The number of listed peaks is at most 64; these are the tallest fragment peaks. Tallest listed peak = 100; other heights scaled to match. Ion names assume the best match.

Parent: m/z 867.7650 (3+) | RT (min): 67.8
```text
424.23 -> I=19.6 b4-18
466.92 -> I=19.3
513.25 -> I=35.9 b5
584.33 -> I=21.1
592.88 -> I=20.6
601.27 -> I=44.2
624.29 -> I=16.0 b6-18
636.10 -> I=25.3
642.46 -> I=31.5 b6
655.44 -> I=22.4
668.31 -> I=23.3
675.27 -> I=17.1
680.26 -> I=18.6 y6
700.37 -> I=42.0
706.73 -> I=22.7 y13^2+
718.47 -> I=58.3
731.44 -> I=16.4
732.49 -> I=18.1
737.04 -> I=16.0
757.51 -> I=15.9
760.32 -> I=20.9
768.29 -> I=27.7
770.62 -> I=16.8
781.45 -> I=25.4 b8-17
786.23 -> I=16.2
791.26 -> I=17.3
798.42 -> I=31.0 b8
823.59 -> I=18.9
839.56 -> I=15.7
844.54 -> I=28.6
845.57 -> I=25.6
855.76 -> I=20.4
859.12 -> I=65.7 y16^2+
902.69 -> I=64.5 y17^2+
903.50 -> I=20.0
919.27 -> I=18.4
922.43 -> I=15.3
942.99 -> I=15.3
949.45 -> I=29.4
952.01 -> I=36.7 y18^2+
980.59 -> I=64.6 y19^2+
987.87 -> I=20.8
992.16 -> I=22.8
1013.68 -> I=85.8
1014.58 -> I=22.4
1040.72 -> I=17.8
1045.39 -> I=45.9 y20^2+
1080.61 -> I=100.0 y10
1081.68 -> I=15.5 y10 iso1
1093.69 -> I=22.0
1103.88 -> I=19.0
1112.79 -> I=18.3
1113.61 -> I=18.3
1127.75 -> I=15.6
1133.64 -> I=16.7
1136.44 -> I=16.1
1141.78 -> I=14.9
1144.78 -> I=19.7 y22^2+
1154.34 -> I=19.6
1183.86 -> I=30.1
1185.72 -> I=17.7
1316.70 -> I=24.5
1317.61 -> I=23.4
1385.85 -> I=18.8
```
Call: AELQAEGVSFASDTDTEVAAHLIAR
ID confidence: good, 90%
Calculated monoisotopic mass: 2600.2718 Da
Explained intensity: 36%
Backbone bonds with an ion: 9 of 24
Neutral mass: 2600.273 Da

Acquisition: The sample was taken from Cutibacterium granulosum DSM 20700. Peptides were generated by digestion with trypsin. Recorded with CID fragmentation (instrument: Orbitrap Fusion Lumos). Fragment tolerance: 0.5 m/z.